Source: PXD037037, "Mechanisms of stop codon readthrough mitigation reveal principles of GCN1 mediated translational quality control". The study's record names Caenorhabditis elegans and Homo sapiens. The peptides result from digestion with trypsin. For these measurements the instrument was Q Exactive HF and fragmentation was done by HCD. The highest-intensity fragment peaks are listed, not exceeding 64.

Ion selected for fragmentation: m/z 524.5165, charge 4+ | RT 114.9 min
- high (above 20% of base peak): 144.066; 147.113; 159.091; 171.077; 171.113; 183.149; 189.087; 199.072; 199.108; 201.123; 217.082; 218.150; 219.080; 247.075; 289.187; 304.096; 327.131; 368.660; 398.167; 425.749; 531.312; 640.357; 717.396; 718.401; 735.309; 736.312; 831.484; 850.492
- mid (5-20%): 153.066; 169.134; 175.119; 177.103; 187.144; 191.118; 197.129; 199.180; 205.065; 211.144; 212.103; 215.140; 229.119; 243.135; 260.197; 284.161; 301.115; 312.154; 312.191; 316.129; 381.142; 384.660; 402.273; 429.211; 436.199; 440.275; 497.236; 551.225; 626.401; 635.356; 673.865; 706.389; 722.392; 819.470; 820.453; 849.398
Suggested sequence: DMGIAFNPNDAVPIAEHRK 0.90
Modifications: none; Error: +2.5 ppm; Explained intensity: 25%; Protein: Nucleolar protein 16 (nol-16, Q94402); Position in protein: 56-74; Observed mass: 2094.037 Da
Identified fragments: y1 = 147.113, y3 = 440.275, y5 = 640.357, y7 = 850.492, y7++ = 425.749, y12++ = 673.865, b2 = 247.075, b3 = 304.096, a2 = 219.080, NDA internal = 301.115, PND internal = 327.131, PNDA internal = 398.167, PNDAV internal = 497.236